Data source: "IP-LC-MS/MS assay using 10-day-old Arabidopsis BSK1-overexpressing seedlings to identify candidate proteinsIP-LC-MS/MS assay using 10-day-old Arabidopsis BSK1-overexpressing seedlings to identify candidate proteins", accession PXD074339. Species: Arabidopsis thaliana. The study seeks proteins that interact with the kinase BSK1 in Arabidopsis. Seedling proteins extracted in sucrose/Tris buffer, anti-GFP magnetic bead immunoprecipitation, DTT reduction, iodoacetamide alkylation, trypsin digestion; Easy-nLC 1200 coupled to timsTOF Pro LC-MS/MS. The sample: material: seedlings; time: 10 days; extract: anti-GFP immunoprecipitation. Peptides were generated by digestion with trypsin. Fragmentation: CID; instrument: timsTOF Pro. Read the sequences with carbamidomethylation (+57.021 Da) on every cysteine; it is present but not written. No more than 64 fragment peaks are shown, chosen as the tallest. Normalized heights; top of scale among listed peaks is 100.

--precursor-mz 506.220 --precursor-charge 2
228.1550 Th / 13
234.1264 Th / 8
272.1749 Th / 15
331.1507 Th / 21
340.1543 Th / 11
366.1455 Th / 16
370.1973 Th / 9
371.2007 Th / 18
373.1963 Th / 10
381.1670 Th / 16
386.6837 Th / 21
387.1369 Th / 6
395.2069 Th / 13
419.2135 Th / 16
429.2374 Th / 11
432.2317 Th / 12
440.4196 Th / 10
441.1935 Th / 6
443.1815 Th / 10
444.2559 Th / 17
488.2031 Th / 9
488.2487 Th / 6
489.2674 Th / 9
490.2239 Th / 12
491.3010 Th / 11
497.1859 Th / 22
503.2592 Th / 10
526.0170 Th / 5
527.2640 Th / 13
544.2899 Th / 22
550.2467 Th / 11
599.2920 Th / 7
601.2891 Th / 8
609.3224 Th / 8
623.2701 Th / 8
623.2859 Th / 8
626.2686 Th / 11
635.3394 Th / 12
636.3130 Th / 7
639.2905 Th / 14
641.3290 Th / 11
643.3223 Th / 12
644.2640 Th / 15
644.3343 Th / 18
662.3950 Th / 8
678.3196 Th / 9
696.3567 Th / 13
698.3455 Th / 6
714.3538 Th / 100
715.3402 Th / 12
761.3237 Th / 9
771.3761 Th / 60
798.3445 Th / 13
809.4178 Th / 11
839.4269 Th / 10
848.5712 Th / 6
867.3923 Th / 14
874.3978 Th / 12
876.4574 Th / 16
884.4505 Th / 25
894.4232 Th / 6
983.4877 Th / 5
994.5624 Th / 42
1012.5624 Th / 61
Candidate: HCPEESPR (0.85)
PTMs: only the fixed ones
Elemental formula: C40H62N14O15S
Calculated mass: 1010.4240 Da
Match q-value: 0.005
Order not shown by the fragments: H1-C2, P3-E4, E5-S6, P7-R8
Ions assigned: y2 = 272.1749 | y4 = 488.2487 | y6 = 714.3538